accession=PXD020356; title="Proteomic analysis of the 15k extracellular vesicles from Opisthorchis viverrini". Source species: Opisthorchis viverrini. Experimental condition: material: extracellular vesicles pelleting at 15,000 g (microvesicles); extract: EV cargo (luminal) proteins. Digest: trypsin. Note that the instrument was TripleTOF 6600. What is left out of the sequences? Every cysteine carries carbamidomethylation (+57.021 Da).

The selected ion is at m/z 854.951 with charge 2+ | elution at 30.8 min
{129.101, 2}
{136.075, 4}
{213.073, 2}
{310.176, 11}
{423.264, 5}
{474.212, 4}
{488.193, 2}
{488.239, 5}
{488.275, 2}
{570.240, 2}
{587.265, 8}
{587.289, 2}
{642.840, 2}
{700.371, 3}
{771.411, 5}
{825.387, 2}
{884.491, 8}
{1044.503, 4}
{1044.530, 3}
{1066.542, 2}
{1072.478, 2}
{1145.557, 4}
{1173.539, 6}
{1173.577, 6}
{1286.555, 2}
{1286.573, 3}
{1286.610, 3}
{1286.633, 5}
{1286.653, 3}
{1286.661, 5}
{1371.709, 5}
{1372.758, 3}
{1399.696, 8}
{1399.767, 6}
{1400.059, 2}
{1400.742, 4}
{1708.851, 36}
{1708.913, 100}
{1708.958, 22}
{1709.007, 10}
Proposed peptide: SREDVLAICEIIYK
Assignment confidence: secure, 99%
Chemical formula: C75H125N19O24S | Calculated monoisotopic mass: 1707.8866 Da | Explained intensity: 49% | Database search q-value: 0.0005 | Protein: Trematode PH-like domain-containing protein (T265_14556, A0A074Z9M6) | Residues: 147-160 | Taxon: Opisthorchis viverrini | Residues the ladder does not order: S1-V5, Y13-K14
Peaks accounted for: 310.176 y2 | 423.264 y3 | 587.289 b5 | 700.371 b6 | 771.411 b7 | 884.491 b8 | 1044.503 b9 | 1173.539 b10 | 1286.633 b11 | 1708.913 precursor | 136.075 imm(Y)